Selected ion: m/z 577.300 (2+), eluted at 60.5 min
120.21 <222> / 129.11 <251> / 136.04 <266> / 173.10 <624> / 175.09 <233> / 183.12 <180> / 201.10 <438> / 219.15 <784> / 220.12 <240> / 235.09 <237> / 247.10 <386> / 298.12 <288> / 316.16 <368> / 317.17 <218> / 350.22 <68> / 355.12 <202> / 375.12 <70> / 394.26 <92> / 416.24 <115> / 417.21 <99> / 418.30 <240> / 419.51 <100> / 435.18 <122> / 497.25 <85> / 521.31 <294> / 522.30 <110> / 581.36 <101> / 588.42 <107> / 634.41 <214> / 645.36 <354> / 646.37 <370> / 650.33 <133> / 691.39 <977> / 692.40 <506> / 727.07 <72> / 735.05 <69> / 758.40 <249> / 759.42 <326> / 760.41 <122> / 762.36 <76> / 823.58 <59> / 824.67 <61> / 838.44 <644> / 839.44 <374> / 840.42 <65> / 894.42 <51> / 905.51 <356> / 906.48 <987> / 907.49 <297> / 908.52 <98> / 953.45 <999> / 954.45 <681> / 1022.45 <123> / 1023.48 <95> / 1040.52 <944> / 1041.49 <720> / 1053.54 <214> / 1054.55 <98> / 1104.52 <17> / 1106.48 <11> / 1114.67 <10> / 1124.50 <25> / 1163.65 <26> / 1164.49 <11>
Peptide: LSDFGLCTGLK [secure]
Intensity explained: 55%
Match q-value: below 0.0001
Measured neutral mass: 1152.585 Da
Residues the ladder does not order: T8-G9, L10-K11
Fragment assignments: 120.21 is imm F, 129.11 is y1-H2O, 173.10 is a2, 183.12 is b2-H2O, 201.10 is b2, 298.12 is b3-H2O, 316.16 is b3, 418.30 is y4, 435.18 is a4, 521.31 is y5, 522.30 is y5 13C, 634.41 is y6, 691.39 is y7, 692.40 is y7 13C, 838.44 is y8, 839.44 is y8 13C, 894.42 is b9, 953.45 is y9, 954.45 is y9 13C, 1022.45 is y10-H2O, 1040.52 is y10, 1041.49 is y10 13C

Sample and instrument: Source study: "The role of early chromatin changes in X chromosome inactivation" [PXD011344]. Taxon: Mus musculus. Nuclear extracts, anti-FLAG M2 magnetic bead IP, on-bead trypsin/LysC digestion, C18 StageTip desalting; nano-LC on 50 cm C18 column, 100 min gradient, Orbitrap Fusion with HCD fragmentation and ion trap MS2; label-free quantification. The sample: strain: TX1072 female embryonic stem cell line or derived clone; material: embryonic stem cell nuclear extract; extract: anti-FLAG immunoprecipitation, on-bead digest. Digestion enzyme: trypsin. Instrument used: Orbitrap Fusion. Fragmentation used: HCD. Fragment masses are of low resolution, good to about 0.5 m/z.